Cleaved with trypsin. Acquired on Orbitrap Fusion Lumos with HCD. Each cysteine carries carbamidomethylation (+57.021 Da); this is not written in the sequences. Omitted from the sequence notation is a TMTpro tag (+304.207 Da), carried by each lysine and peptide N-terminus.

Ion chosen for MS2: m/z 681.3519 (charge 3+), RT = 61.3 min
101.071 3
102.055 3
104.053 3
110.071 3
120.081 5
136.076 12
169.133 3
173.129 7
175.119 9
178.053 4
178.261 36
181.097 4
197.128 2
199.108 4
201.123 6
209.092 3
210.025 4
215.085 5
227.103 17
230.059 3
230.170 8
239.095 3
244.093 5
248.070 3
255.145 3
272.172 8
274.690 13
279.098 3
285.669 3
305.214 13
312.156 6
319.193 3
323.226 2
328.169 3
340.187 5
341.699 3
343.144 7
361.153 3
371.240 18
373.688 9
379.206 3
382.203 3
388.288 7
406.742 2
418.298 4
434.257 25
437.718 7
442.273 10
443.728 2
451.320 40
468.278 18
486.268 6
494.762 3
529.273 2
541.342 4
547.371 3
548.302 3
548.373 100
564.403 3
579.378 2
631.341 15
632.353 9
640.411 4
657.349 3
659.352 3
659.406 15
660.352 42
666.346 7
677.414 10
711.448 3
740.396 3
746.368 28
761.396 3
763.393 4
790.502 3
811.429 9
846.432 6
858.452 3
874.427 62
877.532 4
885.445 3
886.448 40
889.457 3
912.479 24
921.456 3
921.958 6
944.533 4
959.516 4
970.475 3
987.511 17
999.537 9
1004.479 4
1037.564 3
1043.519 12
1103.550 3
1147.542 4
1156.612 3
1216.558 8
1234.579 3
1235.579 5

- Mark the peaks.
    102.055 immonium E
  104.053 immonium M
  175.119 y1
  255.145 y2-17
  272.172 y2
  305.214 cleaved tag
  312.156 int. PVD
  340.187 int. PEI
  341.699 y6^2
  371.240 y3
  434.257 b1
  486.268 y4
  632.353 a3
  660.352 b3
  811.429 y7
  858.452 a5
  886.448 b5
  912.479 y8
  999.537 b6
  1043.519 y9
  1156.612 y10

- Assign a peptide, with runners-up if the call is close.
  EPEPEIMTEPVDVPR (99%)

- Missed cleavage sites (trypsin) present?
  Missed cleavages: none.